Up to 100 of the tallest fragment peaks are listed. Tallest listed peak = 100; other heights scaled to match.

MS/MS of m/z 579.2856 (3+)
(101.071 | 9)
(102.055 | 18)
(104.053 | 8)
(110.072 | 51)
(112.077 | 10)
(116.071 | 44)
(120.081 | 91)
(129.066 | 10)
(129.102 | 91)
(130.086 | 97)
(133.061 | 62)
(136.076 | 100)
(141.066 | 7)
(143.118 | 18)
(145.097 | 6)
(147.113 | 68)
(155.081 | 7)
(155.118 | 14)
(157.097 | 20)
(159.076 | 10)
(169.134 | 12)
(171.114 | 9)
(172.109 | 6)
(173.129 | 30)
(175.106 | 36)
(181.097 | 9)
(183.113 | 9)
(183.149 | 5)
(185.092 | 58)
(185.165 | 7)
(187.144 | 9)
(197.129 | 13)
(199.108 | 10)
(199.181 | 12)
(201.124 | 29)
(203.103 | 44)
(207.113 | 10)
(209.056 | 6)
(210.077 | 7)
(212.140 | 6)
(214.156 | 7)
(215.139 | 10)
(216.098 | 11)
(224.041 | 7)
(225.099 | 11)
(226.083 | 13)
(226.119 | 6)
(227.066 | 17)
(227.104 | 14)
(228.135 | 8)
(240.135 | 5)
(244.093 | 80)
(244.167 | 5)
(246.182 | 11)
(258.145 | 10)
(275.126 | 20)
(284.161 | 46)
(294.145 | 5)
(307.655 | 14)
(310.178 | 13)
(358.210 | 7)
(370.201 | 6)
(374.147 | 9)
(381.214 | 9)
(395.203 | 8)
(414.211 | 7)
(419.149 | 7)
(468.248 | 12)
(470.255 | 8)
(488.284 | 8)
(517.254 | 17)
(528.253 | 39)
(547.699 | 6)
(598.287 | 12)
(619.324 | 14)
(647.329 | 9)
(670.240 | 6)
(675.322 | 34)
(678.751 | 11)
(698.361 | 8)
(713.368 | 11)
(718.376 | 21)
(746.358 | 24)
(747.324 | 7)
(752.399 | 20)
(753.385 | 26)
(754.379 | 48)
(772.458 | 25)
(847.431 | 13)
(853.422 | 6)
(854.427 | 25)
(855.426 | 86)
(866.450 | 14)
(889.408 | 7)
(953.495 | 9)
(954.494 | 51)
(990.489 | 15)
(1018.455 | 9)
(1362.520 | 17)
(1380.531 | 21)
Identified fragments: {"y1 +K": 147.113, "y2 +V": 246.182, "y4 +NQ": 488.284, "y5 +M": 619.324, "y7 +EV": 847.431, "y8 +E[Methyl]": 990.489, "b3 +RQE": 414.211, "b4 +N": 528.253, "b5 +F": 675.322, "b6 +A": 746.358, "b7 +E[Methyl]": 889.408, "b8 +E": 1018.455, "y1-H2O": 129.102, "y1-NH3": 130.086, "a5": 647.329, "internal MNQ": 374.147, "Imm-Q": 101.071, "Imm-E": 102.055, "Imm-M": 104.053, "Imm-F": 120.081}
Possible peptides:
1. RQENFAE[Methyl]EVMNQVK (confidence 90%)
Elemental formula: C73H118N22O25S
Theoretical neutral mass: 1734.8359 Da
Bond coverage: 10 of 13
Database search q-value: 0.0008
From protein: Elongation factor Ts (tsf, P80700)
Residues: 279-292
Observed mass: 1734.835 Da

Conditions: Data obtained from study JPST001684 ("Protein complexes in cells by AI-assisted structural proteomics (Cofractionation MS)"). The sample derives from Bacillus subtilis subsp. subtilis str. 168. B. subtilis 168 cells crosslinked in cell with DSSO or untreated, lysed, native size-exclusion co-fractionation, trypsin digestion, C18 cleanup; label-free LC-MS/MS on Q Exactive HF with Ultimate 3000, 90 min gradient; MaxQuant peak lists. Sample details: strain: 168. Protease for the digest: trypsin.